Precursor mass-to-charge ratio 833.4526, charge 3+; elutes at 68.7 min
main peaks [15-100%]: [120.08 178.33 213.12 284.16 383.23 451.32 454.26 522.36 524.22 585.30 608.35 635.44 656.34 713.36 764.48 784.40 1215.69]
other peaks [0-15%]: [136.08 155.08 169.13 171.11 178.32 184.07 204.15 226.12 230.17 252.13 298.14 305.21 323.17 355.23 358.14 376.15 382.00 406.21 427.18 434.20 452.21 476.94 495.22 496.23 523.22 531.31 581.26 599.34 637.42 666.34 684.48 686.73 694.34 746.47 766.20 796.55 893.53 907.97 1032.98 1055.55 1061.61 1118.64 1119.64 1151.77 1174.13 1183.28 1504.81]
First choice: [Acetyl]-AVAVAMAGALIGSEPGPAEELAK[TMTpro] - confident
Chemical formula: C104[13C]7H185N25[15N]2O35S
Error: -2.5 ppm
Backbone bonds with an ion: 16 of 22
Protein match: ATP-dependent RNA helicase DHX8 (DHX8, Q14562)
Location: 2-24
Measured neutral mass: 2497.336 Da
Fragment annotation:
451.32  y1
522.36  y2
635.44  y3
764.48  y4
893.53  y5
1061.61  y7
531.31  y7 2+
1118.64  y8
1215.69  y9
608.35  y9 2+
213.12  b2
284.16  b3
383.23  b4
454.26  b5
585.30  b6
656.34  b7
713.36  b8
784.40  b9
746.47  y4-H2O
599.34  y9-H2O 2+
355.23  a4
155.08  internal PG
171.11  internal VA
226.12  internal GPA
252.13  internal PGP
298.14  internal PAE
323.17  internal PGPA
427.18  internal PAEE
452.21  internal PGPAE
581.26  internal PGPAEE
305.21  tag ion
1119.64  y8 M+1

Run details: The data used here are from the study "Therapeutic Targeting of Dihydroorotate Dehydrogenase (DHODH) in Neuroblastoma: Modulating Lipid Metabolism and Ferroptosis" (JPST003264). Organism(s): Homo sapiens. Recorded for this sample: strain: SK-N-BE(2)C; material: cells; medium: DMEM with 10% fetal bovine serum; mixed conditions: Regorafenib vs DMSO vehicle, DHODH shRNA knockdown vs LacZ control; fraction: fraction 7. Protease: trypsin. For these measurements the instrument was Orbitrap Fusion Lumos and fragmentation was done by HCD.